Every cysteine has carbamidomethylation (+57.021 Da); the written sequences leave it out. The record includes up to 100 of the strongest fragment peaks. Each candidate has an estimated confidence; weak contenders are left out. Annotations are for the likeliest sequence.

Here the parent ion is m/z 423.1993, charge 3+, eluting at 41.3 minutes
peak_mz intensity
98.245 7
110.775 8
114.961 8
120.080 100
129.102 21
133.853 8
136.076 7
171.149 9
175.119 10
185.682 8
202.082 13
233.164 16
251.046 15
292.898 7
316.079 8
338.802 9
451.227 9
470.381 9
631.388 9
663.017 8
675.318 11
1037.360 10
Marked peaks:
m/z 175.119: y1
m/z 451.227: y3
m/z 675.318: y5
m/z 233.164: a2
m/z 202.082: int. SN
m/z 120.080: Imm-F
Candidate: FLSNMSHEFR (fairly confident)
Elemental formula: C56H82N16O16S | Theoretical neutral mass: 1266.5815 Da | Error: -4.3 ppm | Bond coverage: 3 of 9 | From protein: histidine kinase (NITMOv2_2683, A0A0K2GDR0) | Measured neutral mass: 1266.576 Da | Stretches of unproven order: F1-M5, S6-H7, E8-F9

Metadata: Source organism: Nitrospira moscoviensis. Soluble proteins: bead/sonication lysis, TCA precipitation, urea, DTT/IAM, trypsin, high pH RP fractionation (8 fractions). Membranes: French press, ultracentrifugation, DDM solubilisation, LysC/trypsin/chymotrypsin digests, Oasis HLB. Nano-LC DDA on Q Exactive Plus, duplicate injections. Experimental condition: run type: fraction series; strain: M-1; genome: NZ_CP011801.1; material: cells; medium: NOB mineral salts medium with nitrite; setting: membrane bioreactor, steady state; extract: soluble protein fraction, high pH reversed-phase fractionated; fraction: high pH fraction 7. Cleavage enzyme: trypsin.